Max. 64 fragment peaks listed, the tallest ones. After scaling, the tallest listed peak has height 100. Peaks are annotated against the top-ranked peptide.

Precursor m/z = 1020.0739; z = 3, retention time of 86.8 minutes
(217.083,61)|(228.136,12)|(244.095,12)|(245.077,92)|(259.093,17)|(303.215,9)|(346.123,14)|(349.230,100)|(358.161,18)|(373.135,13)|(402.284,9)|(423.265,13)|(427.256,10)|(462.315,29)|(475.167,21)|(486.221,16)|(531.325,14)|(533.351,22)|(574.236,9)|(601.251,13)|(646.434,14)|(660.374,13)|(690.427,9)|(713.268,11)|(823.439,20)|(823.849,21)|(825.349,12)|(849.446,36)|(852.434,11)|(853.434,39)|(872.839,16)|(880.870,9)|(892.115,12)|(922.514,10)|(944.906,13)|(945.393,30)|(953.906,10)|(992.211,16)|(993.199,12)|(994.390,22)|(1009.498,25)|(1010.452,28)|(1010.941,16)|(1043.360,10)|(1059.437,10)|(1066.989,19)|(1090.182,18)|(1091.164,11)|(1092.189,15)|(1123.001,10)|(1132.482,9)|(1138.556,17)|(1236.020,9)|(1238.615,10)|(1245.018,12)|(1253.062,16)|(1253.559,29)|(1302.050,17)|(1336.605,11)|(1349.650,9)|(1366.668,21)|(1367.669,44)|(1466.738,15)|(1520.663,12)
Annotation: 245.077 is b2, 217.083 is a2, 1253.559 is y10, 1009.498 is y8, 823.439 is y6, 358.161 is b3, 1138.556 is y9, 1302.050 is y21-H3PO4²⁺, 486.221 is internal ELNE, 531.325 is y4, 601.251 is b5, 373.135 is internal NEE, 660.374 is y5, 825.349 is b7-H2O, 1245.018 is y20-H3PO4²⁺, 713.268 is b6-NH3, 1043.360 is y16-NH3²⁺, 1059.437 is y17-H3PO4²⁺, 303.215 is y2, 402.284 is y3
Best match: DELNEELIQEES(+79.97)S(+79.97)EDEGEYEEVRK
Match probability: 0.99
Lower-ranked matches: none
PTMs: phosphorylation on S12 and phosphorylation on S13; Chemical formula: C119H186N30O60P2; Mass error: +3.2 ppm; Intensity explained: 34%; Backbone bonds with an ion: 11 of 23; Protein's organism: Homo sapiens; Stretches of unproven order: D1-E2, N4-E5, E6-E14, G17-E18, R23-K24

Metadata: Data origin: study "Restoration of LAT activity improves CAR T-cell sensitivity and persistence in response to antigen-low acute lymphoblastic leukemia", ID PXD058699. Derived from Homo sapiens. The sample: strain: Jurkat (CD22BBz CAR clone) co-incubated with NALM6; material: cells; time: 15 min co-incubation; extract: phosphopeptides (TiO2 and Fe-NTA enrichment); fraction: high pH fraction 6. The protease used was trypsin. Precursors were fragmented using HCD; instrument: Q Exactive HF-X.